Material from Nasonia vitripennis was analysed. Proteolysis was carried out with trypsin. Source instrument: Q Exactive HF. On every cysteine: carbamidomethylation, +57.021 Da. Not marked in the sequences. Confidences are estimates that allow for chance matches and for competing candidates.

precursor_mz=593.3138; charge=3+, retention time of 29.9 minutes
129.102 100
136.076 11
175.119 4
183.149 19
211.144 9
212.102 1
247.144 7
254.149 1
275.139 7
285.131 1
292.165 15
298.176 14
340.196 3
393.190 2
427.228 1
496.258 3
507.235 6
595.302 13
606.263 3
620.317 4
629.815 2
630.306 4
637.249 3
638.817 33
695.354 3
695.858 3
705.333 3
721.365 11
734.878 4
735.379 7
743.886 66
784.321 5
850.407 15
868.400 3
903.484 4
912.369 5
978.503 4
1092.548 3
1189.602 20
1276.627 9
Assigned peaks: 175.12 y1 +R; 393.19 y3 +SM; 507.24 y4 +N; 620.32 y5 +L; 721.37 y6 +T; 850.41 y7 +E; 978.50 y8 +K; 1092.55 y9 +N; 1189.60 y10 +P; 595.30 y10^2+; 1276.63 y11 +S; 638.82 y11^2+; 695.35 y12^2+ +I; 743.89 y13^2+ +P; 496.26 y13^3+; 292.17 b2 +YK; 629.82 y11-H2O^2+; 630.31 y11-NH3^2+; 734.88 y13-H2O^2+; 735.38 y13-NH3^2+; 275.14 b2-NH3; 183.15 PI-CO internal; 211.14 PI internal; 212.10 PN internal; 298.18 PIS internal; 340.20 PNK internal; 427.23 SPNK internal; 136.08 Y immonium; 695.86 y12^2+ 13C
Candidate: YKPISPNKETLNSMR
Reliability: 99%
PTMs: none
Matched intensity: 69%
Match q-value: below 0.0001
Protein: Multifunctional fusion protein (A0A7M7LJ07)
Organism: Nasonia vitripennis
Measured neutral mass: 1776.920 Da